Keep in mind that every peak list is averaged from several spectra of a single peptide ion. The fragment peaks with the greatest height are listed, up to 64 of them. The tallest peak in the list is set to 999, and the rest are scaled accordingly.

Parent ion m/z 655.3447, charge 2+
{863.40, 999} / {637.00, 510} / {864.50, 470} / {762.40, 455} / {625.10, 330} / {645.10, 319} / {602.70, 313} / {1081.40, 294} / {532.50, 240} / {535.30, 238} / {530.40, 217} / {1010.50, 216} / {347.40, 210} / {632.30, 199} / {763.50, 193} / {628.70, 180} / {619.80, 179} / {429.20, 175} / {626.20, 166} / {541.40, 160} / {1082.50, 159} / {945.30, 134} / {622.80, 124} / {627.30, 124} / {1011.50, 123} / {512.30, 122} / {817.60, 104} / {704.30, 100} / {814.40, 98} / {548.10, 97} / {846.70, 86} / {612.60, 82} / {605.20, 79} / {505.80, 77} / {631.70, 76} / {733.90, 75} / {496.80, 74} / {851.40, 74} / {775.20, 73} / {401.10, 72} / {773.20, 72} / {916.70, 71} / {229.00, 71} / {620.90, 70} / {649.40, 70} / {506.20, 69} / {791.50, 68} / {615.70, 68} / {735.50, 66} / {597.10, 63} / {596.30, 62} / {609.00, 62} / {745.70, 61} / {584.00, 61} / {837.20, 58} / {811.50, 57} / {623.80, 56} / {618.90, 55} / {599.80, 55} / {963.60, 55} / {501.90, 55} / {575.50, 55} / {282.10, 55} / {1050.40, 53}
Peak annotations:
* 347.40 = y3 +SLK
* 535.30 = y5 +GM
* 649.40 = y6 +N
* 762.40 = y7 +I
* 863.40 = y8 +T
* 1010.50 = y9 +F
* 505.80 = y9²⁺
* 1081.40 = y10 +A
* 541.40 = y10²⁺
* 229.00 = b2 +EV
* 548.10 = b5 +AFT
* 1050.40 = b10
* 632.30 = y6-NH3
* 532.50 = y10-H2O²⁺
* 282.10 = b3-H2O
* 429.20 = b4-H2O
* 814.40 = b8-H2O
* 763.50 = y7+i
* 864.50 = y8+i
* 1011.50 = y9+i
* 1082.50 = y10+i
Candidate sequences:
- EVAFTINGMSLK | 99%
Modifications: none
Calculated monoisotopic mass: 1308.6748 Da
Share of listed intensity explained: 49%
Protein: Large ribosomal subunit protein uL22A (rpl1701, O14339)
Location: 31-42
Species: Schizosaccharomyces pombe

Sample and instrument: The sample originates from Schizosaccharomyces pombe. Acquired with CID fragmentation. Fragments were measured at unit resolution, so match them within 0.5 m/z.